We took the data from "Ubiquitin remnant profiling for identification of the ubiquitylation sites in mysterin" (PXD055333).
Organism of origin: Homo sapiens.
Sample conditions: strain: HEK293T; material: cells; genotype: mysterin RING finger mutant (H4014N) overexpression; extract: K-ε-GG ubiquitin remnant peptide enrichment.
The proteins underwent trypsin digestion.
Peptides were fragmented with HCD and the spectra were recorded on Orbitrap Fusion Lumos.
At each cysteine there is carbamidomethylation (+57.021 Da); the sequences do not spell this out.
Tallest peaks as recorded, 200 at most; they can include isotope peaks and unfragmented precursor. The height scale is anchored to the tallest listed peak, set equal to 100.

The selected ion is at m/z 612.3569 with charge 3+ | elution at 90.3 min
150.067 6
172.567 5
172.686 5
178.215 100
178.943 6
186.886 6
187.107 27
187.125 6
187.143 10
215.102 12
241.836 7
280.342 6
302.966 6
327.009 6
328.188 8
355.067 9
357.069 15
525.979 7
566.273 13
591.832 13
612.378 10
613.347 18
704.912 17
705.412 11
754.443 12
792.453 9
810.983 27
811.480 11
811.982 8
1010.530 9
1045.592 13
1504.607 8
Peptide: DVLVLLHK(+114.04)WSLIER
Estimated confidence: fairly high
PTMs: a diglycine remnant of ubiquitin on K8; Chemical formula: C85H139N23O22; Precursor error: +1.3 ppm; Share of listed intensity explained: 37%; Bond coverage: 5 of 13; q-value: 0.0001; Neutral mass: 1834.049 Da
Ion assignments: a2 (187.107) | b2 (215.102) | b3 (328.188) | y8²⁺ (591.832) | y10²⁺ (704.912) | y10²⁺+i (705.412) | y11²⁺ (754.443) | y12²⁺ (810.983) | y12²⁺+i (811.480) | y12²⁺+2i (811.982) | y7 (1045.592)